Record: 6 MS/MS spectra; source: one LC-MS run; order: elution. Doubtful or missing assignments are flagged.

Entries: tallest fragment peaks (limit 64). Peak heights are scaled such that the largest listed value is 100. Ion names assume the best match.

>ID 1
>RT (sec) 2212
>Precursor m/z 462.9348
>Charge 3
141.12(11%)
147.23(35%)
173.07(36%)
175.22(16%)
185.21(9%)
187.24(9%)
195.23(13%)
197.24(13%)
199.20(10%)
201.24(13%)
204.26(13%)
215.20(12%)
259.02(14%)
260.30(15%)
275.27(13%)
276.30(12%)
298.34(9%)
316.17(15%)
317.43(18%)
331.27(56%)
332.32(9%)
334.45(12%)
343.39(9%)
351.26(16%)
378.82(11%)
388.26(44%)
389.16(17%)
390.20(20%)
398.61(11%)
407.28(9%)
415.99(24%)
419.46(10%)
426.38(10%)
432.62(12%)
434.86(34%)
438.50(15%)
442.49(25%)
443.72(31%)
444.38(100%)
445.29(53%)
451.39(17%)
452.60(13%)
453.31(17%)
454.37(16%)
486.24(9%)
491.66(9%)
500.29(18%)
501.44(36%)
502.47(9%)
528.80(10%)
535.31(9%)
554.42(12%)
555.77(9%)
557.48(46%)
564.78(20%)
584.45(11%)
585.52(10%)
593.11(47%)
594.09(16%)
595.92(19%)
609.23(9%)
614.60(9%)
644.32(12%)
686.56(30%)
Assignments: y4 (444.38), y3 (331.27), y5 (557.48), y1 (147.23), y6 (686.56), b6++ (415.99), b5++ (351.26), y2 (260.30), b4-H2O (554.42), y4-H2O or b3-NH3 (426.38)
Ranked matches: {"[Carbamidomethyl]-KKEEEELIALK": "25%", "KK[Carbamidomethyl]EEEELIALK": "20%", "K[Carbamidomethyl]KEEEELIALK": "15%"}
Positional isomers that this scan does not fully resolve.

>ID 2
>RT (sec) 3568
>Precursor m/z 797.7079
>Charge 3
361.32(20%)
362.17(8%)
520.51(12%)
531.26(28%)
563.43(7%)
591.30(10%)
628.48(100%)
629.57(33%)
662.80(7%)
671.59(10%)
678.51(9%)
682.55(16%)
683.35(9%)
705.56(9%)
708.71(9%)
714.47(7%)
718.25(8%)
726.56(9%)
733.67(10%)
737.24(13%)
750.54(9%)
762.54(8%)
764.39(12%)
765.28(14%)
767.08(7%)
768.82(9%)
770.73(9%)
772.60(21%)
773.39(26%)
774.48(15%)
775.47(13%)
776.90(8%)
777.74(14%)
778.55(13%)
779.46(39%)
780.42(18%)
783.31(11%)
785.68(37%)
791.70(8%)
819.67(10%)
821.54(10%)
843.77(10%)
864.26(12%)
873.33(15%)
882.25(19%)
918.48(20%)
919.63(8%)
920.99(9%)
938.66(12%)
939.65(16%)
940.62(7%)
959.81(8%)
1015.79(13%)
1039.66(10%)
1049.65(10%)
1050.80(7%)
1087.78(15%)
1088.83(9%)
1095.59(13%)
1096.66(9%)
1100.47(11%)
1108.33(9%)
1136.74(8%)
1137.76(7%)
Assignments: y6 (628.48), y6 13C (629.57), y5 (531.26), y3 (361.32), b8 (918.48), b16++ (882.25), y14++ (737.24), b19++ (1015.79), y8 (938.66), b4 or y9++ (520.51), y13++ (671.59), y16++ (843.77), y9 (1039.66), b7 (819.67), b9 (1049.65), b5 (591.30), b6 (705.56), b10 (1136.74), b8 13C (919.63), a5 (563.43), b9 13C (1050.80), b10 13C (1137.76)
Ranked matches: {"KDLYANNVMSGGTTM[Oxidation]YPGIADR picked at isotope +1": "50%", "KDLYANN[Deamidated]VMSGGTTM[Oxidation]YPGIADR": "30%", "KDLYAN[Deamidated]NVMSGGTTM[Oxidation]YPGIADR": "10%"}

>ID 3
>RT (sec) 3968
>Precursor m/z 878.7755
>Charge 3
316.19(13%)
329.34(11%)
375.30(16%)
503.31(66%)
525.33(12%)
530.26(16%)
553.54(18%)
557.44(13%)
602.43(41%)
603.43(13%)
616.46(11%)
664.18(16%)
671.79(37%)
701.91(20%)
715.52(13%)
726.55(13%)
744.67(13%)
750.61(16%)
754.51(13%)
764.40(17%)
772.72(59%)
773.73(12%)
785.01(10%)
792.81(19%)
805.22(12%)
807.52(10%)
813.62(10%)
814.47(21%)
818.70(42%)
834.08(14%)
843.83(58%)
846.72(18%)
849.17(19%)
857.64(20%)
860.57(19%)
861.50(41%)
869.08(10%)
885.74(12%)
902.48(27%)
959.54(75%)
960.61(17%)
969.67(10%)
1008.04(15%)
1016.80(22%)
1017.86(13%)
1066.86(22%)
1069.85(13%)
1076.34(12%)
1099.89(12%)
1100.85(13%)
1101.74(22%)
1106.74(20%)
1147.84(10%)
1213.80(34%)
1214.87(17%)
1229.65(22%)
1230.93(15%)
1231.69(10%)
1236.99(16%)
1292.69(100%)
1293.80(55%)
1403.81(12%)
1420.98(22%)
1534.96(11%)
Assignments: y11 (1292.69), y8 (959.54), y4 (503.31), y11 13C (1293.80), y5 (602.43), b11++ (671.79), b9 (1101.74), b18++ (1066.86), y9 (1106.74), y12-H2O++ (701.91), y3 (375.30), b21++ (1230.93), b17-H2O++ (1008.04), y6 (715.52), y5 13C (603.43), b4 (557.44)
Ranked matches: {"KK[Carboxymethyl]LETDISQIQGEM[Oxidation]EDIVQEAR": "35%", "K[Carboxymethyl]KLETDISQIQGEM[Oxidation]EDIVQEAR": "35%"}
Positional isomers that this scan does not fully resolve.

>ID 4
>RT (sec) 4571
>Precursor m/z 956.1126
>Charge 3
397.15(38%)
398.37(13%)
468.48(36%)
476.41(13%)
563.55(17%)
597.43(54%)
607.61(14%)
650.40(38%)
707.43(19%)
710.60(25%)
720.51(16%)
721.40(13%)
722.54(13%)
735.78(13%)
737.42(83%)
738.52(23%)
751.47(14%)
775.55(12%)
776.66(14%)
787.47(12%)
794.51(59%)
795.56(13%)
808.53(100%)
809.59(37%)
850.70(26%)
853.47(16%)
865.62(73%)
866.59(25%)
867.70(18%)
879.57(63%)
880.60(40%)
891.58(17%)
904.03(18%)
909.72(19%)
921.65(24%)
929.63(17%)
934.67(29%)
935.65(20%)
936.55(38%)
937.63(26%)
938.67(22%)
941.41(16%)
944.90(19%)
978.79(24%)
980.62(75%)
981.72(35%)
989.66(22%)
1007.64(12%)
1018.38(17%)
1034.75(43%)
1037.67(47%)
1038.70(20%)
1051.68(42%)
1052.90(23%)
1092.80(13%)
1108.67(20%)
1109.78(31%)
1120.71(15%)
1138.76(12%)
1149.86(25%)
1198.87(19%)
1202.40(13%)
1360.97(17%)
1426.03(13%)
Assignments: nothing assigned
Ranked matches: none found

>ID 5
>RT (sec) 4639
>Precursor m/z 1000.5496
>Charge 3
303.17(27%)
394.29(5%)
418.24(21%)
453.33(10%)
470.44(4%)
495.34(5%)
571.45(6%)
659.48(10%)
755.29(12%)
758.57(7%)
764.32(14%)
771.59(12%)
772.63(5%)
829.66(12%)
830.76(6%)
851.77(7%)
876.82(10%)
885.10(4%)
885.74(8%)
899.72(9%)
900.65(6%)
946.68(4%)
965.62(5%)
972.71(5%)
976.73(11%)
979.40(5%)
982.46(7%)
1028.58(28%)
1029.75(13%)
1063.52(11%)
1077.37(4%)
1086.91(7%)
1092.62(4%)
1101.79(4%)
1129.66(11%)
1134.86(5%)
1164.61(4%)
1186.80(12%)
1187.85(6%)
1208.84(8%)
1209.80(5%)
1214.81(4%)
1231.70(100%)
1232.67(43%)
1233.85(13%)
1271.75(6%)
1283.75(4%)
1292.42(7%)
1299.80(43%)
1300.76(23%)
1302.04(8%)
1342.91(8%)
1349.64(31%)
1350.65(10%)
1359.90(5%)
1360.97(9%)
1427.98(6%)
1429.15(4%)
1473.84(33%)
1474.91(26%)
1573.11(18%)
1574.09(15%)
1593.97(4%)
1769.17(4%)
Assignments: y12 (1231.70), y12 13C (1232.67), b12 (1299.80), y14 (1473.84), b25++ (1349.64), b9 (1028.58), y3 (303.17), y14 13C (1474.91), b12 13C (1300.76), y4 (418.24), y15 (1573.11), y15 13C (1574.09), b14++ (764.32), b9 13C (1029.75), y8 (829.66), b11 (1186.80), b7 (771.59), b14-H2O++ (755.29), y9 (976.73), b10 (1129.66), y10 (1063.52), b4-NH3 (453.33), y6 (659.48), b8 (899.72), y7 (758.57), a12 (1271.75), b8 13C (900.65), b5 (571.45), b13 (1427.98), y8 13C (830.76), b11 13C (1187.85), y13 (1359.90), b7 13C (772.63), y11 (1134.86), b20-H2O++ (1077.37), b16++ (885.10), a10 (1101.79), b16 (1769.17), b4 (470.44), b13 13C (1429.15)
Ranked matches: {"RLTVTSLQETGLKVNQPASFAVQLN[Deamidated]GAR": "98%"}

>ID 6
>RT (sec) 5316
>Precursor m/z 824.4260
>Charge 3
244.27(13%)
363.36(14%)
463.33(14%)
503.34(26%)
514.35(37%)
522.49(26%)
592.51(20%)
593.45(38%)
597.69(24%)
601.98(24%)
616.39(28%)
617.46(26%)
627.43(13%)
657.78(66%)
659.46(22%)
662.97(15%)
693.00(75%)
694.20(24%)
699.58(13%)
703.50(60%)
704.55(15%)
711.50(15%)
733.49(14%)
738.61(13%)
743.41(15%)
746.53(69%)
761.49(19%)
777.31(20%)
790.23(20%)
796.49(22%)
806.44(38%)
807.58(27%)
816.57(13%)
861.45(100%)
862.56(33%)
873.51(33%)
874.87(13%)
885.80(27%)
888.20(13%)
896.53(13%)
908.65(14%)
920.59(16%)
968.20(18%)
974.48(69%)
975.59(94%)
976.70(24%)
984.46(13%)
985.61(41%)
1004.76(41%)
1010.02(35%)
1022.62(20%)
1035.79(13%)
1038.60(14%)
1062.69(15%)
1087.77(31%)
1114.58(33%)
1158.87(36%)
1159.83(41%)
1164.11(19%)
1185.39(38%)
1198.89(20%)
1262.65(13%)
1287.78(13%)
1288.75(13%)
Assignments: y7 (861.45), b16++ (975.59), b11++ (693.00), y8 (974.48), y6 (746.53), b10++ (657.78), b13++ (806.44), b9++ (593.45), y10 (1158.87), y7 13C (862.56), y9 (1087.77), y4 (522.49), y5 (659.46), b5 (699.58)
Ranked matches: {"[Carbamidomethyl]-RQNKDLMELQALIDSHFEAR": "20%", "RQNK[Carbamidomethyl]DLMELQALIDSHFEAR": "5%", "RQNKDLM[Carbamidomethyl]ELQALIDSHFEAR": "5%"}
Positional isomers that this scan does not fully resolve.

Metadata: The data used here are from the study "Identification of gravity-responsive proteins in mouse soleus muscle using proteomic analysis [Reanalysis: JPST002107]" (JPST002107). The sample was taken from Mus musculus. Enzymatic digestion was performed using trypsin. Spectra were recorded on LTQ Orbitrap Elite using CID fragmentation. Fragment masses are of low resolution, good to about 0.5 m/z.